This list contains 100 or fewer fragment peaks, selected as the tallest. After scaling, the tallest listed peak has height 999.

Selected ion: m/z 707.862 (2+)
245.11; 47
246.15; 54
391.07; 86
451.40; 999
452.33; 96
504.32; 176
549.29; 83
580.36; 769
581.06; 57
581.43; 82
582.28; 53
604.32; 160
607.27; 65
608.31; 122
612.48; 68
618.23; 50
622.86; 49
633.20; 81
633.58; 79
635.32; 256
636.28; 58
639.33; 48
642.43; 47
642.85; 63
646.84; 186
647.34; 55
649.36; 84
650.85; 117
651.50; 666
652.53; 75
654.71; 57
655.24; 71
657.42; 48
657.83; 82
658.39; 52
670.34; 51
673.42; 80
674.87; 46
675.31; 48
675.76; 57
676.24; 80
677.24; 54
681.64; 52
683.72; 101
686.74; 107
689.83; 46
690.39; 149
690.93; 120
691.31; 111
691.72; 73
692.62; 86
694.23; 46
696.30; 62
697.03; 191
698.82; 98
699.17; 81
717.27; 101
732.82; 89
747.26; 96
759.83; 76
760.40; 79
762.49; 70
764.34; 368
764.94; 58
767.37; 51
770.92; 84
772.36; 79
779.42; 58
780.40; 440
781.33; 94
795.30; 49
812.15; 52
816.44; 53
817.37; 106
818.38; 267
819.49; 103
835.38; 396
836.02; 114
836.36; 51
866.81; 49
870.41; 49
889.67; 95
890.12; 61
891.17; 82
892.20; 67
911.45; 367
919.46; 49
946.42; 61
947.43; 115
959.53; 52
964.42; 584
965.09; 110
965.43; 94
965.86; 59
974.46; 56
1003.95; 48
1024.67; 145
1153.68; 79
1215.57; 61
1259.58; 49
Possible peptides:
1. NFELMEAEK[TMTpro]: confident
Mods: a TMTpro tag on K9
Elemental formula: C56[13C]7H100N12[15N]2O20S
Monoisotopic mass: 1413.7135 Da
Intensity explained: 56%
From protein: Erlin-1 (ERLIN1, O75477)
Position in protein: 184-192
Taxon: Homo sapiens
Residues the ladder does not order: none
Ion assignments: b2-NH3 = 245.11, b3 or y4++ = 391.07, y1 = 451.40, y1 isotope = 452.33, b4 = 504.32, y2 = 580.36, a5 = 607.27, b5-NH3 = 618.23, b5 = 635.32, b5 isotope = 636.28, y8++ = 650.85, y3 = 651.50, y3 isotope = 652.53, precursor-H2O++ = 698.82, b6-NH3 = 747.26, y4-H2O = 762.49, b6 = 764.34, y4 = 780.40, y4 isotope = 781.33, b7-H2O = 817.37, b7-NH3 = 818.38, b7-NH3 isotope = 819.49, b7 = 835.38, y5 = 911.45, b8-H2O = 946.42, b8-NH3 = 947.43, b8 = 964.42, y6 = 1024.67, y7 = 1153.68

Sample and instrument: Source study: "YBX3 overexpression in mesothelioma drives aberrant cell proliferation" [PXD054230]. In terms of species, the sample is from Homo sapiens. Experimental condition: material: cultured cells; mixed conditions: mesothelioma patient-derived cell lines 7T, 8T, 13T and healthy primary control cells. For digestion, trypsin was used. Fragmentation by CID; spectra measured on Orbitrap Fusion Lumos. The fragment scans are low resolution (about ±0.5 m/z).